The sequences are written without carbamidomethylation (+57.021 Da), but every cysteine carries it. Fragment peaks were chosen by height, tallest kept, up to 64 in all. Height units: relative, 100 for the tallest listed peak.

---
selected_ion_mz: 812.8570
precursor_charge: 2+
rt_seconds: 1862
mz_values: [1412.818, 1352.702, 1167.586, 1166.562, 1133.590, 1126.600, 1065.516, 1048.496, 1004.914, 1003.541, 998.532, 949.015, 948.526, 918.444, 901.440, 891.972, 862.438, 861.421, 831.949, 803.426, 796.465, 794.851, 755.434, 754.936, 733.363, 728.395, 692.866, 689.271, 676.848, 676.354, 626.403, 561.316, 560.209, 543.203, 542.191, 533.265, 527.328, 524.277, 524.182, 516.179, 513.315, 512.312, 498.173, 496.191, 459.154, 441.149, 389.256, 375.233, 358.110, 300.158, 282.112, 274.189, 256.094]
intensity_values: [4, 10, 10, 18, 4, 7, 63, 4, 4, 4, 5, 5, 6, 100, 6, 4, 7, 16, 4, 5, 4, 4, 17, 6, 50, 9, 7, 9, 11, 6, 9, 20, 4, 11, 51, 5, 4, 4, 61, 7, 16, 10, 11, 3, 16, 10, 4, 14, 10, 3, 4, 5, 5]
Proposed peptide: (-17.03)-QMDTTFGQGDWTVR
P(correct): 0.99
Other contenders: none found
Modifications: cyclisation to pyroglutamate on the N-terminus
Chemical formula: C70H101N19O24S
Theoretical neutral mass: 1623.6988 Da
Precursor mass error: +0.4 ppm
Intensity explained: 58%
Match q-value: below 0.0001
Protein: Class II aldolase/adducin domain protein (MXAN_6732, Q1CXM4)
Protein positions: 19-32
Taxon: Myxococcus xanthus
Measured neutral mass: 1623.699 Da
Residues the ladder does not order: Q1-D3, V13-R14
Fragment matches: 274.19 y2, 375.23 y3, 561.32 y4, 676.35 y5, 733.36 y6, 861.42 y7, 918.44 y8, 1065.52 y9, 533.27 y9(2+), 1166.56 y10, 358.11 b3, 459.15 b4, 560.21 b5, 1048.50 y9-NH3, 441.15 b4-H2O, 542.19 b5-H2O, 689.27 b6-H2O

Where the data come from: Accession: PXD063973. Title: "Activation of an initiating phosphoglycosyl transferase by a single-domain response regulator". organism=Myxococcus xanthus DK 1622. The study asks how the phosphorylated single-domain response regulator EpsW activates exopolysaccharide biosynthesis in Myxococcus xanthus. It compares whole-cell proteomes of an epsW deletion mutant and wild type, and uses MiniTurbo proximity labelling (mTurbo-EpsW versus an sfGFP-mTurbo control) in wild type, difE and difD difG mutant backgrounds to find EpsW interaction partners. Protease for the digest: trypsin. Which instrument and fragmentation? Orbitrap Exploris 480 and HCD.